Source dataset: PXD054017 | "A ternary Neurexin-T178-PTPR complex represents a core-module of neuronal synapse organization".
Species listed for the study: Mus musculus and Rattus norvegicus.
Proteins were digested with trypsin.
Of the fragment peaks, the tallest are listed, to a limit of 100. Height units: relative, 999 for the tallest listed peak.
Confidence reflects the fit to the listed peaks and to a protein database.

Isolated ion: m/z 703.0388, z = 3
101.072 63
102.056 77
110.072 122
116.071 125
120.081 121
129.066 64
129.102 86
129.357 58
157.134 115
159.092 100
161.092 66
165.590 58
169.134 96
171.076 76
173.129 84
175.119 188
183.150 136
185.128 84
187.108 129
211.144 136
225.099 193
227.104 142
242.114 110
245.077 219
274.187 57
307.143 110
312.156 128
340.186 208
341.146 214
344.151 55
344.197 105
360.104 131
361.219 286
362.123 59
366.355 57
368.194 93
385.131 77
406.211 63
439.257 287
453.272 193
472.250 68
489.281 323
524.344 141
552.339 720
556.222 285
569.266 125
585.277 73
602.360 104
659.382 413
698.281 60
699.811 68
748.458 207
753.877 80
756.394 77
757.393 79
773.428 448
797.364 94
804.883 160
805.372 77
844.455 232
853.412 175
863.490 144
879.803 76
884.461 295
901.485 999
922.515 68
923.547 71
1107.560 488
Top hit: IPLEVPVDEDVGANGLQSVR
Reliability: 0.99
Molecular formula: C91H151N25O32; Precursor mass error: -0.5 ppm; Bond coverage: 15 of 19; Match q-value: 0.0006; Observed mass: 2106.095 Da; Residues the ladder does not order: I1-P2, L3-E4, P6-V7, E9-D10
Peaks accounted for:
- imm. Q, 101.072
- imm. E, 102.056
- GA internal, 129.066
- y1, 175.119
- a2, 183.150
- SV internal, 187.108
- b2, 211.144
- DE internal, 245.077
- y2, 274.187
- PVD internal, 312.156
- PLE internal, 340.186
- y3-NH3, 344.197
- DED internal, 360.104
- y3, 361.219
- PLEV internal, 439.257
- b4, 453.272
- y4-NH3, 472.250
- y4, 489.281
- a5, 524.344
- b5, 552.339
- PVDED internal, 556.222
- y5, 602.360
- y6, 659.382
- b7, 748.458
- y7-NH3, 756.394
- y7, 773.428
- y8, 844.455
- b8, 863.490
- y9-NH3, 884.461
- y9, 901.485
- b10, 1107.560